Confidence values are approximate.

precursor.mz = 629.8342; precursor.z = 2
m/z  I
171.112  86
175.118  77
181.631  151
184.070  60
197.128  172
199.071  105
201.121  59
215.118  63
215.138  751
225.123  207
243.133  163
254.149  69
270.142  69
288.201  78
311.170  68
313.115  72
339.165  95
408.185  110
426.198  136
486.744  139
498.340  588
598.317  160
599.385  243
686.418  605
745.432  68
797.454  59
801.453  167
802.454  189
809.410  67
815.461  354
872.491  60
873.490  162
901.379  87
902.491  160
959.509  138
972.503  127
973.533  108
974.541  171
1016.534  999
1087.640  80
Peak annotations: y1 175.118 | y2 288.201 | y4 498.340 | y5 599.385 | y6 686.418 | y7 815.461 | y8 902.491 | y9 959.509 | y10 1016.534 | b2 243.133 | y7-H2O 797.454 | b2-H2O 225.123 | b4-H2O 339.165 | b5-H2O 426.198 | a2 215.138 | internal LG 171.112
Peptide candidates:
- ELGGSESTPLLR, 99%
PTMs: none | Molecular formula: C53H91N15O20 | Intensity explained: 65% | Bonds covered: 9 of 11 | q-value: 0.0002 | Organism: Saccharomyces cerevisiae | Order not fixed by the main ion series: E1-L2, P9-L10

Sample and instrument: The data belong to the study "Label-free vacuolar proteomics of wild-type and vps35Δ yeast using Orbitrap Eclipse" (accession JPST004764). The sample is from Saccharomyces cerevisiae. The study asks which proteins, especially retromer cargoes, accumulate in the vacuole when the retromer subunit Vps35 is missing. Vacuoles were isolated from wild-type and vps35 deletion budding yeast grown to stationary phase and compared by label-free proteomics. Recorded for this sample: strain: BY4741; material: isolated vacuoles; genotype: wild type; time: stationary phase. The digestion used trypsin. The mass spectrometer used was Orbitrap Eclipse, with HCD as the fragmentation method.